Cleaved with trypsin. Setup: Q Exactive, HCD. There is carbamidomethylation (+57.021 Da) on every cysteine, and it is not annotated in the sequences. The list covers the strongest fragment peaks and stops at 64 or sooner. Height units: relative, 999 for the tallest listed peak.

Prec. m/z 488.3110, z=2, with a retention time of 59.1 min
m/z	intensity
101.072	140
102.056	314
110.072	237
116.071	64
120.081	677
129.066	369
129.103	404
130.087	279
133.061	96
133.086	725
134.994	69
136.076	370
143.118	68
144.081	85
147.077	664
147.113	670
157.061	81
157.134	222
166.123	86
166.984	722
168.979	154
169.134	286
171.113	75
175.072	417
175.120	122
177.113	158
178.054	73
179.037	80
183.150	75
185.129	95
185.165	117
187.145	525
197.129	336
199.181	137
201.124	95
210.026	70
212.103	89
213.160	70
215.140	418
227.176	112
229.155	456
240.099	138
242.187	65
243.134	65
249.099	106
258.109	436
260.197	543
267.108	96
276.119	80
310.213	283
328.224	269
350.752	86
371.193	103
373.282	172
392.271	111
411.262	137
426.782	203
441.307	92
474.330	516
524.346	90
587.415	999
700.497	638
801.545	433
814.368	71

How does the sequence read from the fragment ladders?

The neutral mass calculated from the precursor m/z 488.3110 and charge 2+ is 974.607 Da.

y series, reading in from the C-terminus, initial value water plus a proton (19.018):
y1 147.113: +128.095 = K
y2 260.197: +113.084 = L/I
y3 373.282: +113.085 = L/I
y4 474.330: +101.048 = T
y5 587.415: +113.085 = L/I
y6 700.497: +113.082 = L/I
y7 801.545: +101.048 = T
MH+ minus the last y ion: 174.07 = possibly S + S

Reading from the N-terminal end, the b series starts at a proton (1.007):
b2 175.072: +174.065 = possibly S + S
b3 276.119: +101.047 = T

Result: <gap 174.065>TLLTLLK, incomplete where a mass is shown. L stands for leucine or isoleucine, which have the same mass.

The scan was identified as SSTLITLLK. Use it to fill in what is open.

174.065: SS, 174.064 by calculation
The whole peptide comes to 974.601 Da, against 974.607 measured.

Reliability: very high
Labelled peaks:
- y1-H2O, 129.10
- y1-NH3, 130.09
- a2, 147.08
- y1, 147.11
- b2-H2O, 157.06
- b2, 175.07
- int. TL-CO, 187.15
- int. TL-H2O, 197.13
- int. LI-CO, 199.18
- int. TL, 215.14
- int. LI, 227.18
- y4-NH3^2, 229.16
- y2-H2O, 242.19
- b3-H2O, 258.11
- y2, 260.20
- b3, 276.12
- int. TLI-H2O, 310.21
- int. TLI, 328.22
- y6^2, 350.75
- b4-H2O, 371.19
- y3, 373.28
- y7-H2O^2, 392.27
- int. LITL, 441.31
- y4, 474.33
- y5, 587.42
- y6, 700.50
- y7, 801.55